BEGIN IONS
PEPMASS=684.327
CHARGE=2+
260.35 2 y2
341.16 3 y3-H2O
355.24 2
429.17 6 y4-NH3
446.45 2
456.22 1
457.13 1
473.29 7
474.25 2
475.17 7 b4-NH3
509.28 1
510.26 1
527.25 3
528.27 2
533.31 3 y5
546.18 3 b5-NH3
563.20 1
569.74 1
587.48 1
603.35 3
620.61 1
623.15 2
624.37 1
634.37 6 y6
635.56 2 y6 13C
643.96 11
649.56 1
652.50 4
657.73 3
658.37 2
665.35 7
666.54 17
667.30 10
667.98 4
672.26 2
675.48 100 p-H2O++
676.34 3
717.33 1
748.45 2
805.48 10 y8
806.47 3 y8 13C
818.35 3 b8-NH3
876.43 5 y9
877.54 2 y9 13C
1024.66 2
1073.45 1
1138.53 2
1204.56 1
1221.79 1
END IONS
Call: QTDM[Oxidation]AGNTSSVLK (confidence 99%)
Formula: C54H94N16O23S
Theoretical neutral mass: 1366.6398 Da
Matched intensity: 59%
Bond coverage: 5 of 12
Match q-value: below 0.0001
Residues the ladder does not order: Q1-M4, G6-N7, S9-V11, L12-K13

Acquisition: Species in the dataset: Bathymodiolus thermophilus and Bathymodiolus azoricus. Conditions of this sample: material: gill tissue. The sample was digested using trypsin. Fragment tolerance: 0.5 m/z.